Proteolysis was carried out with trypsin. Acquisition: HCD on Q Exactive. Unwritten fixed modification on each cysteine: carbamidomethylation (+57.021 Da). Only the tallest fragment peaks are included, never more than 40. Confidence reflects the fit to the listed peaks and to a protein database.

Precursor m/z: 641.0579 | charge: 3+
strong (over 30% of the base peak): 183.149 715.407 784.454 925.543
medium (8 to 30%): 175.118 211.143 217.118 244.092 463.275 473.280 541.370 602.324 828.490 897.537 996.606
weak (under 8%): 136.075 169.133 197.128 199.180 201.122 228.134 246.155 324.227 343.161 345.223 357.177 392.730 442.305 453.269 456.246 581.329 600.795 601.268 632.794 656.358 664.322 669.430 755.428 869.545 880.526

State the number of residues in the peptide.
17 residues long.

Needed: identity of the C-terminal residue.
R = arginine.

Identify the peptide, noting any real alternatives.
KISLVQDLVPILEQVAR (very likely)

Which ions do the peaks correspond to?
VP-CO internal 169.133, y1 175.118, PI-CO internal 183.149, VP internal 197.128, IS internal 201.122, PI internal 211.143, VQ internal 228.134, QD internal 244.092, y2 246.155, PIL internal 324.227, VQD internal 343.161, y3 345.223, QDL internal 357.177, b7++ 392.730, b4 442.305, PILE internal 453.269, LVQD internal 456.246, y8++ 463.275, y4 473.280, b5 541.370, PILEQ internal 581.329, y5 602.324, b6 669.430, y6 715.407, b7 784.454, y7 828.490, a8 869.545, b8 897.537, y8 925.543, b9 996.606